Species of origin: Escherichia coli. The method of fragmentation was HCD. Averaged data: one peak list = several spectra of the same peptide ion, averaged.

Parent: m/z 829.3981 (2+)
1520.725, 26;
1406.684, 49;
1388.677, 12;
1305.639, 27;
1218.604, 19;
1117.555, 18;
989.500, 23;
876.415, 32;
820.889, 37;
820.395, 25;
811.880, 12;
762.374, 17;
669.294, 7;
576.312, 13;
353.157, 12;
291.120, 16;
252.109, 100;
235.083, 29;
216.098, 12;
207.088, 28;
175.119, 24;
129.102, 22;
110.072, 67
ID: HNTSTQLNGENSTVR, 99%
Modifications: none
Chemical formula: C65H108N24O27
Calculated mass: 1656.7816 Da
Stretches of unproven order: G9-E10, N11-V14
Peak annotations:
1520.725, 26 = y14;
1406.684, 49 = y13;
1388.677, 12 = y13-H2O;
1305.639, 27 = y12;
1218.604, 19 = y11;
1117.555, 18 = y10;
989.500, 23 = y9;
876.415, 32 = y8;
820.889, 37 = parent-NH3++;
820.395, 25 = parent-H2O++;
811.880, 12 = ?;
762.374, 17 = y7;
669.294, 7 = b6;
576.312, 13 = y5;
353.157, 12 = b3;
291.120, 16 = ?;
252.109, 100 = b2;
235.083, 29 = b2-NH3;
216.098, 12 = int NT;
207.088, 28 = ?;
175.119, 24 = y1;
129.102, 22 = ?;
110.072, 67 = H immonium